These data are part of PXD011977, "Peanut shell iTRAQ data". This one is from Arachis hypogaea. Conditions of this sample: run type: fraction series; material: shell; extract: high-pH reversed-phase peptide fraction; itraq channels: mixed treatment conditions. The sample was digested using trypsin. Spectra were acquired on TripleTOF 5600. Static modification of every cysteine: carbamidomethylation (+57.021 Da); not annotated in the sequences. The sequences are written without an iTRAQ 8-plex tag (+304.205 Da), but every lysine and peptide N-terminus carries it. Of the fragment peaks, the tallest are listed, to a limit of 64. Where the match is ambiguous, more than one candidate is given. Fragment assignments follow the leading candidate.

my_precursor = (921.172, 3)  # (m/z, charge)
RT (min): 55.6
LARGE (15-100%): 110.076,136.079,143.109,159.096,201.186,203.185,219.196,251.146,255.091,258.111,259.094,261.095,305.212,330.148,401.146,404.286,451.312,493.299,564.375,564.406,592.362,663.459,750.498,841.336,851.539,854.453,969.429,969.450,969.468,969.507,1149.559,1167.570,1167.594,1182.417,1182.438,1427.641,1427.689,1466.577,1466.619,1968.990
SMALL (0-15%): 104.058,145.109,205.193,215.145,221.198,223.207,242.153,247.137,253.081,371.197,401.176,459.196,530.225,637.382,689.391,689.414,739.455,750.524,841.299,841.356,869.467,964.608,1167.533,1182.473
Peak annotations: y1+ +K 451.312, y2+ +I 564.406, y3+ +V 663.459, y4+ +S 750.498, y5+ +T 851.539, b2+ +TS 493.299, b3+ +V 592.362, b5+ +FD 854.453, b6+ +D 969.468, b8+ +PT 1167.594, b10+ +ME 1427.689, b8-H2O+ 1149.559, a3+ 564.375, int. PTM 330.148, whole tag 305.212
Top hit: TSVFDDPTMEIQELTSVIK (very strong, 99%)
Formula: C108[13C]14H201N27[15N]2O40S
Theoretical neutral mass: 2760.4717 Da
Share of listed intensity explained: 35%
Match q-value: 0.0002